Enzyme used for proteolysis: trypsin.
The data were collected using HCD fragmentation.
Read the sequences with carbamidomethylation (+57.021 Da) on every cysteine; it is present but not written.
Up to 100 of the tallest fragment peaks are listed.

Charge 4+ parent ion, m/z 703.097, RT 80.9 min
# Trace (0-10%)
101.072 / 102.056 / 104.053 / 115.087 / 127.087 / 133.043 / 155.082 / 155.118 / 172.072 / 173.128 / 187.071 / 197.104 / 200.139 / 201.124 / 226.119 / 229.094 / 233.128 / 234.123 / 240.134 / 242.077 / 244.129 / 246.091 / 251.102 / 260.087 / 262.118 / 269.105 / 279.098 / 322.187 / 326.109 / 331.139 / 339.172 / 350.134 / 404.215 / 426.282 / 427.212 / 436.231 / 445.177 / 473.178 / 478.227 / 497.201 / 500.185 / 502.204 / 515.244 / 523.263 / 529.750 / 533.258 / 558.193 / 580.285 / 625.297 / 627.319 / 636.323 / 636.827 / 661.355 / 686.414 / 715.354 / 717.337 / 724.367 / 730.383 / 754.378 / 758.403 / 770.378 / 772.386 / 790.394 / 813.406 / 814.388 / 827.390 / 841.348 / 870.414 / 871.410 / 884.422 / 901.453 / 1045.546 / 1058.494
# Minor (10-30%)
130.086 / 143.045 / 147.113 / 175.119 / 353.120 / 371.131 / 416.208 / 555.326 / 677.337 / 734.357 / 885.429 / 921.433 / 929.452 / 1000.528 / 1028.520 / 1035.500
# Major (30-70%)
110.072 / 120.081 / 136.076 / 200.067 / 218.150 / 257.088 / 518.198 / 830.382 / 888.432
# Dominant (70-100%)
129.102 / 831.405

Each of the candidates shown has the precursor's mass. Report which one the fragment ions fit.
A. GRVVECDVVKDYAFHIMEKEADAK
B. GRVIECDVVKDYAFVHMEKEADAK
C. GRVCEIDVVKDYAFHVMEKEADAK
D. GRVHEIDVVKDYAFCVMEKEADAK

B - GRVIECDVVKDYAFVHMEKEADAK.

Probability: 99%
Ion assignments: 102.06 [immonium E], 104.05 [immonium M], 110.07 [immonium H], 120.08 [immonium F], 129.10 [y1-H2O], 130.09 [y1-NH3], 133.04 [immonium C(cam)], 136.08 [immonium Y], 147.11 [y1], 197.10 [b2-NH3], 200.14 [y2-H2O], 201.12 [y2-NH3], 218.15 [y2], 350.13 [int(DYA)], 404.22 [y4], 426.28 [b4], 478.23 [int(KDYA)], 497.20 [int(DYAF)], 515.24 [y5-H2O], 529.75 [y9(2+)], 533.26 [y5], 555.33 [b5], 627.32 [b11-H2O(2+)], 636.32 [b11(2+)], 636.83 [b11(2+) isotope], 661.36 [y6], 715.35 [b6], 772.39 [y7-H2O], 790.39 [y7], 827.39 [y14(2+)], 830.38 [b7], 888.43 [b23(3+)], 901.45 [a8], 921.43 [y8], 929.45 [b8], 1000.53 [a9], 1028.52 [b9], 1058.49 [y9]